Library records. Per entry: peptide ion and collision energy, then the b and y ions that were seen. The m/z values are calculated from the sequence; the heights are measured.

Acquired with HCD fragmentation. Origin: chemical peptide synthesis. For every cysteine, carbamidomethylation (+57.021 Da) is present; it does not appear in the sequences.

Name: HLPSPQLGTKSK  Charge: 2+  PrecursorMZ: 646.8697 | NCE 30
1042.589|100% (y10)
251.150|86% (b2)
858.504|9% (y8)
578.340|6% (y11 2+)
521.798|5% (y10 2+)
1155.673|4% (y11)
520.309|2% (y5)
147.113|2% (y1)
234.145|2% (y2)
945.536|1% (y9)
633.393|1% (y6)
429.756|1% (y8 2+)

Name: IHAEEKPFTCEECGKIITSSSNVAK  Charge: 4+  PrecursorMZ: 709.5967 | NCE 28
251.150|100% (b2)
906.489|98% (y9)
862.412|87% (y23 3+)
793.405|83% (y8)
692.357|41% (y7)
710.006|39% (y19 3+)
1064.506|30% (y19 2+)
1019.573|21% (y10)
908.903|20% (b15 2+)
965.445|19% (b16 2+)
844.856|18% (b14 2+)
643.966|15% (b16 3+)
322.187|15% (b3)
606.271|15% (b15 3+)
218.150|14% (y2)
147.113|13% (y1)
736.330|13% (b12 2+)
942.445|11% (y17 2+)
451.230|11% (b4)
838.733|11% (y22 3+)
840.390|11% (b22 3+)
580.273|9% (b5)
226.119|8% (b4 2+)
607.287|8% (b10 2+)

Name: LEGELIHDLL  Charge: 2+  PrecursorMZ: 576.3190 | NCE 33
497.272|100% (y4)
243.134|76% (b2)
909.504|73% (y8)
300.155|30% (b3)
1038.547|29% (y9)
907.452|28% (b8)
610.356|22% (y5)
1020.536|20% (b9)
723.440|15% (y6)
429.198|12% (b4)
132.102|11% (y1)
454.230|7% (b8 2+)
542.282|6% (b5)
245.186|5% (y2)
852.483|3% (y7)
792.425|2% (b7)
655.366|1% (b6)
396.716|1% (b7 2+)

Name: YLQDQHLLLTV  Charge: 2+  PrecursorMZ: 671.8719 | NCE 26
219.134|100% (y2)
1011.526|79% (b8)
1124.610|78% (b9)
277.155|30% (b2)
1066.589|29% (y9)
898.442|29% (b7)
506.267|27% (b8 2+)
613.332|23% (b10 2+)
562.809|14% (b9 2+)
449.725|14% (b7 2+)
332.218|12% (y3)
938.531|11% (y8)
785.358|11% (b6)
118.086|9% (y1)
405.213|8% (b3)
412.255|8% (y7 2+)
1225.658|6% (b10)
533.798|4% (y9 2+)
1179.673|4% (y10)
520.240|4% (b4)
590.340|4% (y10 2+)
695.445|3% (y6)
823.504|3% (y7)
393.182|2% (b6 2+)
648.299|2% (b5)
445.302|1% (y4)
558.386|1% (y5)

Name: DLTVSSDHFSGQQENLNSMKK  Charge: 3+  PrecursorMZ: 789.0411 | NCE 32
229.118|100% (b2)
968.945|79% (y17 2+)
147.113|62% (y1)
1018.479|48% (y18 2+)
330.166|45% (b3)
824.399|45% (y14 2+)
1069.003|44% (y19 2+)
834.450|34% (y7)
1363.663|32% (y12)
607.323|27% (y5)
925.429|26% (y16 2+)
881.912|22% (y15 2+)
275.208|22% (y2)
493.280|20% (y4)

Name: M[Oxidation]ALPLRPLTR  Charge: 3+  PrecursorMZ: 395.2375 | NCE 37
426.774|100% (y7 2+)
486.303|60% (y4)
175.119|45% (y1)
378.248|15% (y6 2+)
483.316|13% (y8 2+)
518.835|10% (y9 2+)
219.080|9% (b2)
321.706|8% (y5 2+)
276.167|6% (y2)
389.251|4% (y3)
332.164|3% (b3)

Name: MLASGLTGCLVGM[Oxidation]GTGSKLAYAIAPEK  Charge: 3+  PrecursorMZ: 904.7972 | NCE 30
373.208|100% (y3)
245.132|72% (b2)
1070.542|63% (y21 2+)
444.245|47% (y4)
1020.019|38% (y20 2+)
316.169|29% (b3)
805.416|29% (y16 2+)
1199.111|27% (y24 2+)
1234.630|24% (y25 2+)
1155.595|22% (y23 2+)
791.430|21% (y7)
862.467|17% (y8)
147.113|16% (y1)
573.307|14% (b6)
628.366|9% (y6)
854.951|8% (y17 2+)
911.493|8% (y18 2+)
1609.825|7% (y16)
460.222|7% (b5)
557.329|6% (y5)

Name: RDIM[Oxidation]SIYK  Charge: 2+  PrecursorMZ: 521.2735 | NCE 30
310.176|100% (y2)
732.371|92% (b6)
147.113|79% (y1)
619.287|60% (b5)
895.434|48% (b7)
532.255|19% (b4)
266.631|13% (b4 2+)
272.135|8% (b2)
385.219|6% (b3)
510.292|4% (y4)
366.689|4% (b6 2+)
423.260|4% (y3)
885.439|2% (y7)
770.412|2% (y6)
448.221|1% (b7 2+)

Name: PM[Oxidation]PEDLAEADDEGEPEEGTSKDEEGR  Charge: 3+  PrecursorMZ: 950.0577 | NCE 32
245.095|100% (b2)
1333.587|76% (y12)
667.297|73% (y12 2+)
1302.539|38% (y24 2+)
978.449|33% (y9)
490.226|28% (y4)
181.095|24% (y3 2+)
232.140|20% (y2)
1107.491|20% (y10)
605.253|19% (y5)
820.380|15% (y7)
586.218|13% (b5)
699.302|12% (b6)
899.382|11% (b8)
361.183|11% (y3)
554.249|10% (y10 2+)
1075.436|10% (y20 2+)
770.339|10% (b7)
975.396|9% (y18 2+)
733.348|9% (y6)
1519.651|9% (y14)
489.728|8% (y9 2+)
1039.917|8% (y19 2+)
1131.978|7% (y21 2+)
1236.534|7% (y11)
760.329|7% (y14 2+)
921.427|7% (y8)
471.191|7% (b4)
1085.446|6% (b10)
824.850|6% (y15 2+)
1189.491|5% (y22 2+)
1200.473|5% (b11)
882.364|5% (y16 2+)
939.877|4% (y17 2+)
175.119|4% (y1)
1515.579|4% (b14)
1763.720|4% (y16)
1648.693|3% (y15)
970.419|3% (b9)
618.771|3% (y11 2+)
1386.537|3% (b13)
1462.629|2% (y13)

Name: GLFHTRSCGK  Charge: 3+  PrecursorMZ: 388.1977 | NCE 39
423.206|100% (y7 2+)
708.346|88% (y6)
147.113|32% (y1)
354.677|24% (y6 2+)
204.134|17% (y2)
607.298|16% (y5)
451.197|13% (y4)
845.405|12% (y7)
171.113|10% (b2)

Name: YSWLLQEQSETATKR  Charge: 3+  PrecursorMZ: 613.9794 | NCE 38
792.421|100% (y7)
1049.522|82% (y9)
576.346|73% (y5)
920.480|62% (y8)
175.119|52% (y1)
1177.581|40% (y10)
705.389|34% (y6)
475.299|29% (y4)
404.262|27% (y3)
1290.665|24% (y11)
251.103|22% (b2)
645.836|13% (y11 2+)
437.182|13% (b3)
303.214|12% (y2)
589.294|11% (y10 2+)
702.378|7% (y12 2+)
550.266|6% (b4)
288.677|6% (y5 2+)
525.265|5% (y9 2+)
396.714|4% (y7 2+)
1403.749|4% (y12)
460.743|4% (y8 2+)
238.153|1% (y4 2+)
202.634|1% (y3 2+)